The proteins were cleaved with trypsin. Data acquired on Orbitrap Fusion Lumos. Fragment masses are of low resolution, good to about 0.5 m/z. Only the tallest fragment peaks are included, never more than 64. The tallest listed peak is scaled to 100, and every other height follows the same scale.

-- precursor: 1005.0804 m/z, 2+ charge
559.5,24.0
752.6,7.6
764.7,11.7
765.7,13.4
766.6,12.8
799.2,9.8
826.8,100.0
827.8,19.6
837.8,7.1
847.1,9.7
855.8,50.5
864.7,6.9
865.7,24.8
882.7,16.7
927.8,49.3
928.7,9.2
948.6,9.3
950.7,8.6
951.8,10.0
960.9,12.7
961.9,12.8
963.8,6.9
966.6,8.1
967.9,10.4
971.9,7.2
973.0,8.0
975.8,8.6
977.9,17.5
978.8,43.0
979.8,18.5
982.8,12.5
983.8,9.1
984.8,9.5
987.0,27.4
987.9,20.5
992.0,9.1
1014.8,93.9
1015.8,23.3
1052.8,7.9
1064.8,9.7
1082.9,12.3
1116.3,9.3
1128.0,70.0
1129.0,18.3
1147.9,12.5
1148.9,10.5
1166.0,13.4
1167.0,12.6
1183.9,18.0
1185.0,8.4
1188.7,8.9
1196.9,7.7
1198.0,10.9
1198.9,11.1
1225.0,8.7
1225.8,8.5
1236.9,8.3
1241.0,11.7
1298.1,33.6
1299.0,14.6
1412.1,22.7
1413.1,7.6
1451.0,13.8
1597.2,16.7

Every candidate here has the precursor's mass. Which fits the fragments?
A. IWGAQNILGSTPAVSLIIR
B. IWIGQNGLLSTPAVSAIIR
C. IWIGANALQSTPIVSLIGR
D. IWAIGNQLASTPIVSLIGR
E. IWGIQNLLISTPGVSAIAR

B, IWIGQNGLLSTPAVSAIIR.

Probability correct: 99%
Labelled peaks:
| m/z | ion |
|---|---|
| 559.5 | y5+ |
| 752.6 | b7-NH3+ |
| 799.2 | y16++ |
| 826.8 | y8+ |
| 827.8 | y8+ iso1 |
| 855.8 | y17++ |
| 864.7 | b8-H2O+ |
| 865.7 | b8-NH3+ |
| 882.7 | b8+ |
| 927.8 | y9+ |
| 928.7 | y9+ iso1 |
| 978.8 | b9-NH3+ |
| 979.8 | b9-NH3+ iso1 |
| 1014.8 | y10+ |
| 1015.8 | y10+ iso1 |
| 1064.8 | b10-H2O+ |
| 1082.9 | b10+ |
| 1128.0 | y11+ |
| 1129.0 | y11+ iso1 |
| 1183.9 | b11+ |
| 1185.0 | b11+ iso1 |
| 1241.0 | y12+ |
| 1298.1 | y13+ |
| 1299.0 | y13+ iso1 |
| 1412.1 | y14+ |
| 1413.1 | y14+ iso1 |
| 1451.0 | b14+ |
| 1597.2 | y16+ |